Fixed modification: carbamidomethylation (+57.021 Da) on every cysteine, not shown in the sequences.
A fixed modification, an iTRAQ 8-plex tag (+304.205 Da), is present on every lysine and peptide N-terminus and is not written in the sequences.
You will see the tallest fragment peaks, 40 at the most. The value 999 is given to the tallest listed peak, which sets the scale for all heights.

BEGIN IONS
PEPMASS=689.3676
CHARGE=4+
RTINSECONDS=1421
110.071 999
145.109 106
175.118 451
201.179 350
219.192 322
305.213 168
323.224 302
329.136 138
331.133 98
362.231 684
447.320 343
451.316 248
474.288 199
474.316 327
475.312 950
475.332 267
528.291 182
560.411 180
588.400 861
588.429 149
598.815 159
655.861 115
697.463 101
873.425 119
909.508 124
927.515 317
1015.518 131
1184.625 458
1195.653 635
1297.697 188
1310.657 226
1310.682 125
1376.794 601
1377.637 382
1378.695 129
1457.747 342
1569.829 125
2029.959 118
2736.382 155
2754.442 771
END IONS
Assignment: GLLHSDQELFKGNNSESDR (highly likely, 90%)
Modifications: only the fixed ones
Precursor error: +7.9 ppm
Bonds covered: 10 of 18
Protein match: Peroxidase (Ahy_B01g051649, A0A445AMG0)
Location: 259-277
Neutral mass: 2753.441 Da
Assigned peaks:
| m/z | ion |
|---|---|
| 110.071 | Imm-H |
| 175.118 | y1 |
| 305.213 | intact tag |
| 362.231 | b1 |
| 447.320 | a2 |
| 475.312 | b2 |
| 528.291 | b7++ |
| 560.411 | a3 |
| 588.400 | b3 |
| 909.508 | b6-H2O |
| 927.515 | b6 |
| 1184.625 | b8 |
| 1297.697 | b9 |
| 1310.657 | y9 |
| 2029.959 | y15 |

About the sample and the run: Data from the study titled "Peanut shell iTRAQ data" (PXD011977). The sample is from Arachis hypogaea. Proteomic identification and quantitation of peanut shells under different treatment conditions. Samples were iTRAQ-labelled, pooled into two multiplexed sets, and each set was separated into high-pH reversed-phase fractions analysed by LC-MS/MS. Sample details: run type: fraction series; material: shell; extract: high-pH reversed-phase peptide fraction; itraq channels: mixed treatment conditions. Digestion enzyme: trypsin. Spectra were acquired on TripleTOF 5600.